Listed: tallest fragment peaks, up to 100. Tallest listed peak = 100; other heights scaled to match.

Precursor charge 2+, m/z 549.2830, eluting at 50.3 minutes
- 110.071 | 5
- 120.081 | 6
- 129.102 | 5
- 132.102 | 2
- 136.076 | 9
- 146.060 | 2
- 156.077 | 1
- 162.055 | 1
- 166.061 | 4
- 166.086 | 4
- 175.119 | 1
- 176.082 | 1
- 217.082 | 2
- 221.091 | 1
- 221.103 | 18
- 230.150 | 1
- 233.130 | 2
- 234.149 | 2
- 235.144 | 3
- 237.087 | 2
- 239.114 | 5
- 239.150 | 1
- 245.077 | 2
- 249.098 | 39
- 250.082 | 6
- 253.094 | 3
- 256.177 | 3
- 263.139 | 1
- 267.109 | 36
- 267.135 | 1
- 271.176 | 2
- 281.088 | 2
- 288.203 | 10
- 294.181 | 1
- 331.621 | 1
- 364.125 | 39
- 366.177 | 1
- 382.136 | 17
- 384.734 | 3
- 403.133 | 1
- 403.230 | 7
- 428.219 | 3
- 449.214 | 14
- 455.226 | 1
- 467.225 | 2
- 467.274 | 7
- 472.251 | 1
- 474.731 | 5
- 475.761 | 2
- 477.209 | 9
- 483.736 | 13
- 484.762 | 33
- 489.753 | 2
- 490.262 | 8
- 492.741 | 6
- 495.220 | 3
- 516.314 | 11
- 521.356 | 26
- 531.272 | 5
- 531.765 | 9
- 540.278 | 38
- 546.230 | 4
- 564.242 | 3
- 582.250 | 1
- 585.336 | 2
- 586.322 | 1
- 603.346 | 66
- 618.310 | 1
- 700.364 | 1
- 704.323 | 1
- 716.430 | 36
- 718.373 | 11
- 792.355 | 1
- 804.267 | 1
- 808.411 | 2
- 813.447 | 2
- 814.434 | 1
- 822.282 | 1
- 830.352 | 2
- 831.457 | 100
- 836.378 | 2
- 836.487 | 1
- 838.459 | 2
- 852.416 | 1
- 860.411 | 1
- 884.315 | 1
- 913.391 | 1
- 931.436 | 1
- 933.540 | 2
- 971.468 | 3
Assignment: EHDISLDRI, high, 99%
Molecular formula: C46H76N14O17; Theoretical neutral mass: 1096.5513 Da; Mass error: +0.1 ppm; Bonds covered: 8 of 8; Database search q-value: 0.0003; Organism: Homo sapiens; Measured neutral mass: 1096.551 Da; Order taken from the database: none
Peak identities: 110.071: imm H, 132.102: y1, 239.114: a2, 249.098: b2-H2O, 253.094: int HD, 267.109: b2, 271.176: y2-NH3, 288.203: y2, 364.125: b3-H2O, 366.177: int HDI, 382.136: b3, 403.230: y3, 467.225: a4, 472.251: int SLDR, 474.731: b8-H2O++, 475.761: y8-H2O++, 477.209: b4-H2O, 483.736: b8++, 484.762: y8++, 495.220: b4, 516.314: y4, 540.278: precursor-H2O++, 564.242: b5-H2O, 582.250: b5, 585.336: y5-H2O, 586.322: y5-NH3, 603.346: y5, 716.430: y6, 792.355: b7-H2O, 813.447: y7-H2O, 814.434: y7-NH3, 831.457: y7

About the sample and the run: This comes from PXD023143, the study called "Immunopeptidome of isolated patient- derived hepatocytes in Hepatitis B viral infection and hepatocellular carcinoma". Sample source (organism): Homo sapiens. The sample: extract: HLA-I bound peptides (immunoprecipitation). Digestion enzyme: none used. The spectra come from Orbitrap Fusion Lumos, and fragmentation was by HCD.